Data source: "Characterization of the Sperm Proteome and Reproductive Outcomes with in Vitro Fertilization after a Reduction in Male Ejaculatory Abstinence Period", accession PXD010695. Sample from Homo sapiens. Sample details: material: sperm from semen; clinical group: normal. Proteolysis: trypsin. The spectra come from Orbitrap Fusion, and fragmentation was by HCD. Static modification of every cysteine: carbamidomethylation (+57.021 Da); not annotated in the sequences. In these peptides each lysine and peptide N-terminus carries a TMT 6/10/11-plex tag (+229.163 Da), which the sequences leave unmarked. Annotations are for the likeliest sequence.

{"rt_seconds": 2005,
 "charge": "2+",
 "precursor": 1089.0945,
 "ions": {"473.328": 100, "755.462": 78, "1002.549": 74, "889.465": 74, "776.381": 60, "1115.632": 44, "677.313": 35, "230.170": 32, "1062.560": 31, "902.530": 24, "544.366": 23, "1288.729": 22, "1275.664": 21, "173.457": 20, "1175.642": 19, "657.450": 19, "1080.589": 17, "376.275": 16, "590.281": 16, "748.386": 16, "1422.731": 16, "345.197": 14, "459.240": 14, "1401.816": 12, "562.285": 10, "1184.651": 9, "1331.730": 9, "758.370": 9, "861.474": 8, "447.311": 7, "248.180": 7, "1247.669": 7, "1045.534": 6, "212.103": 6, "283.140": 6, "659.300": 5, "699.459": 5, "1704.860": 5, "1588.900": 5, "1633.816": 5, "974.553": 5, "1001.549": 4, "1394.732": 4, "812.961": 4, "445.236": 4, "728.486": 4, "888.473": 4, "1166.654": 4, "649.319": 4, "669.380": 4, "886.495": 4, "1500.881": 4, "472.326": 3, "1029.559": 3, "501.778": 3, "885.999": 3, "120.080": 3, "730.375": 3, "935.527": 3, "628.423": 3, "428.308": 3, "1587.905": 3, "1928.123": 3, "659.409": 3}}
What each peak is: 376.275 (y1 +K), 473.328 (y2 +P), 544.366 (y3 +A), 755.462 (y5 +PN), 902.530 (y6 +F), 1062.560 (y7 +C), 1175.642 (y8 +I), 1288.729 (y9 +L), 1401.816 (y10 +I), 1500.881 (y11 +V), 1587.905 (y12 +S), 345.197 (b1 +D), 459.240 (b2 +N), 590.281 (b3 +M), 677.313 (b4 +S), 776.381 (b5 +V), 889.465 (b6 +I), 1002.549 (b7 +L), 1115.632 (b8 +I), 1275.664 (b9 +C), 1422.731 (b10 +F), 1633.816 (b12 +PN), 1704.860 (b13 +A), 1045.534 (y7-NH3), 659.300 (b4-H2O), 758.370 (b5-H2O), 562.285 (a3), 649.319 (a4), 748.386 (a5), 861.474 (a6), 974.553 (a7), 1247.669 (a9), 1394.732 (a10), 1080.589 (precursor-NH3++), 212.103 (int(PN)), 283.140 (int(PNA)), 120.080 (Imm-F), 230.170 (cleaved tag), 1588.900 (y12 M+1)
Proposed peptides:
1. DNMSVILICFPNAPK, firm
Chemical formula: C92[13C]8H163N21[15N]2O26S2
Bond coverage: 13 of 14
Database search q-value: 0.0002
Protein: Protein phosphatase 1A (PPM1A, P35813)
Residues: 282-296
Protein's organism: Homo sapiens
Order not shown by the fragments: P11-N12